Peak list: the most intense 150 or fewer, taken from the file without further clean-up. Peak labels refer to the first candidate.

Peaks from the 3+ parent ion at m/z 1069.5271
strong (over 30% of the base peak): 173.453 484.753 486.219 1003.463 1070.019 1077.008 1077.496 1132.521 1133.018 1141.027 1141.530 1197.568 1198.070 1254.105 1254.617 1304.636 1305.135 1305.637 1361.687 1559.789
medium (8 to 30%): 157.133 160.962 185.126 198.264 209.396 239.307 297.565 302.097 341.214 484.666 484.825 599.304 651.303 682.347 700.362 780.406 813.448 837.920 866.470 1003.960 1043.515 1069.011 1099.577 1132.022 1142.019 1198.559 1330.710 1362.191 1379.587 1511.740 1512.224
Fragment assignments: y12 (1330.710) | y14 +ND (1559.789) | y14^2+ (780.406) | y15^2+ +N(deam) (837.920) | y18^2+ +SED (1003.463) | y19^2+ +F (1077.008) | y20^2+ +Q (1141.027) | y21^2+ +I (1197.568) | y22^2+ +L (1254.105) | y23^2+ +T (1304.636) | y27^2+ (1511.740) | b2 +LA (185.126) | b5 +DGE (486.219) | b6 +I (599.304) | b7 +T (700.362) | b8 +L (813.448) | y20-H2O^2+ (1132.022) | y20-NH3^2+ (1132.521) | b7-H2O (682.347) | a2 (157.133) | DGE internal (302.097) | y18^2+ isotope (1003.960) | y20-NH3^2+ isotope (1133.018) | y20^2+ isotope (1141.530) | y21^2+ isotope (1198.070) | y22^2+ isotope (1254.617) | y23^2+ isotope (1305.135) | y23^2+ 2nd isotope (1305.637)
Sequence: LADGEITLIQFSEDN(deam)NDPTKDLTELANTK
ID confidence: medium
Could also be: LADGEITLIQFSEDNN(deam)DPTKDLTELANTK - very low
Localization is not certain.
Protein's organism: [Clostridium] asparagiforme

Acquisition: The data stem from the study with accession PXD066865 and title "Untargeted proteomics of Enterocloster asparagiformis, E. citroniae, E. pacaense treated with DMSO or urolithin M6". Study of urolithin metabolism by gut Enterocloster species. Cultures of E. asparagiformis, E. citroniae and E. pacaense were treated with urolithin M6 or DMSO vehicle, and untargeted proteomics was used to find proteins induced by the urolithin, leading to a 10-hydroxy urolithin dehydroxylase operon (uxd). Sample details: material: cell lysate; treatment: vehicle (DMSO); time: 4 h. Digested with trypsin. Instrument for these spectra: Orbitrap Fusion.